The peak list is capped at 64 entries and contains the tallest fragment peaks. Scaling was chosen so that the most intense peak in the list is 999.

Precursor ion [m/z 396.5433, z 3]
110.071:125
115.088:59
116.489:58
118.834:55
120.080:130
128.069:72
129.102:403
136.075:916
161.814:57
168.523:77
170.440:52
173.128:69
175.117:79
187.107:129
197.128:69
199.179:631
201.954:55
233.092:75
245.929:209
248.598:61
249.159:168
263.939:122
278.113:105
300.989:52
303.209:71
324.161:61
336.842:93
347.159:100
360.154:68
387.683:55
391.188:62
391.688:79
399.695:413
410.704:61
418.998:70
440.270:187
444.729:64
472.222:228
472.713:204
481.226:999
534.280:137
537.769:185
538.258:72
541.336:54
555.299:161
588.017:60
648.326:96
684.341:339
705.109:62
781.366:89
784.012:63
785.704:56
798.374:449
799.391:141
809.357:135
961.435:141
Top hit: LIYNEDHKR (confidence 99%)
Calculated mass: 1186.6095 Da | Residues the ladder does not order: none
Identified fragments:
110.071,immonium H
136.075,immonium Y
175.117,y1
199.179,a2
278.113,internal-YN
303.209,y2
391.188,y6-NH3^2
399.695,y6^2
440.270,y3
472.222,y7-H2O^2
472.713,y7-NH3^2
481.226,y7^2
537.769,y8^2
555.299,y4
684.341,y5
781.366,y6-NH3
798.374,y6
961.435,y7

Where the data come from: Species of origin: Homo sapiens. Fragmentation: HCD.